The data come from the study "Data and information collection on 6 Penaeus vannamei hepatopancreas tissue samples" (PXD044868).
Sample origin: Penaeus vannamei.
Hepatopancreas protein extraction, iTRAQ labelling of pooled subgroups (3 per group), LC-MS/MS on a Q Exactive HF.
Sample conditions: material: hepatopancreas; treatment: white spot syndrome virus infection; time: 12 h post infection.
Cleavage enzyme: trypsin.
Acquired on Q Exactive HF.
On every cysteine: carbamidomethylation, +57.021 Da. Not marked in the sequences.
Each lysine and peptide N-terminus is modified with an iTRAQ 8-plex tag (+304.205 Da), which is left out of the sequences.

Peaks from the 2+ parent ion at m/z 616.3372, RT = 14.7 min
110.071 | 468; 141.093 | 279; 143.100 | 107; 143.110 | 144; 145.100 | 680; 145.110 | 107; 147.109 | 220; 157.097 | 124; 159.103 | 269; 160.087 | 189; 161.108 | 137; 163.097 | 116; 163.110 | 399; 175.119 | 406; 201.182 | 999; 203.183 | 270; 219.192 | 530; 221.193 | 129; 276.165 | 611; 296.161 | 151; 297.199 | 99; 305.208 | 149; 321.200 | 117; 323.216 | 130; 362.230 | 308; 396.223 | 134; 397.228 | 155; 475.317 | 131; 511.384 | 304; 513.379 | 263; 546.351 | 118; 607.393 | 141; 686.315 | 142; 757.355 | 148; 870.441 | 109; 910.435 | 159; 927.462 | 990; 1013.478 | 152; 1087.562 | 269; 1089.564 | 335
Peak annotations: {"Imm-H": 110.071, "y1": 175.119, "y2": 276.165, "b1": 362.230, "b2": 475.317, "b3": 546.351, "y6": 686.315, "y7": 757.355, "y8": 870.441}
Likeliest peptide: GLASGHETR [98%]
Modified residues: only the fixed ones
Chemical formula: C44[13C]7H86N17[15N]O17
Matched intensity: 23%
Backbone bonds with an ion: 5 of 8
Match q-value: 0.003
Protein: Zinc finger FYVE domain-containing protein 16 (C7M84_018363, A0A423SHK6)